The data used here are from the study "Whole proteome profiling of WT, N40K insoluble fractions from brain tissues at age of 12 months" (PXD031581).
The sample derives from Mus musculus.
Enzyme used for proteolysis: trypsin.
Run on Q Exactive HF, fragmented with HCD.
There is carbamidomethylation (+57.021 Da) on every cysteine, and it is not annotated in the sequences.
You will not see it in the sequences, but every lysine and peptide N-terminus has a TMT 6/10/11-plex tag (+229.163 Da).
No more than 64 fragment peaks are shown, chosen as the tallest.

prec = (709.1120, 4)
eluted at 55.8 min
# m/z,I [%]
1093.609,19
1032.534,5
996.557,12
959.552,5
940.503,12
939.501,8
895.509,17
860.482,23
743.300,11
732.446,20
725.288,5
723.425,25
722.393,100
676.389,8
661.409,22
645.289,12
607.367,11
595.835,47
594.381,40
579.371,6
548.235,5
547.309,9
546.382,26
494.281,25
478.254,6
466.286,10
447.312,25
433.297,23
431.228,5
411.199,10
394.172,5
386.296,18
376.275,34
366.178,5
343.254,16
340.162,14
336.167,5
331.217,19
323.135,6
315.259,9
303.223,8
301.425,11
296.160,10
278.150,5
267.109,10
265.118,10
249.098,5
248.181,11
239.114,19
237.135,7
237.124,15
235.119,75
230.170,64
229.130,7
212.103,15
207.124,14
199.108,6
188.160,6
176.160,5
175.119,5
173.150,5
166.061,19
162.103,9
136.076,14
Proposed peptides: {"TYIDPHTYEDPNQAVHEFAK": "high, 99%"}
PTMs: only the fixed ones
Molecular formula: C123[13C]8H191N29[15N]2O39
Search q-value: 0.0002
Observed mass: 2832.419 Da
Stretches of unproven order: P5-A14
Peak labels:
  136.076 imm(Y)
  230.170 tag ion
  303.223 a_1
  331.217 b_1
  336.167 PHT internal
  340.162 PNQ internal
  366.178 VHE internal
  376.275 y_1
  411.199 PNQA internal
  447.312 y_2
  466.286 a_2
  494.281 b_2
  579.371 a_3
  594.381 y_3
  607.367 b_3
  722.393 b_4
  723.425 y_4
  743.300 PHTYED internal
  860.482 y_5
  959.552 y_6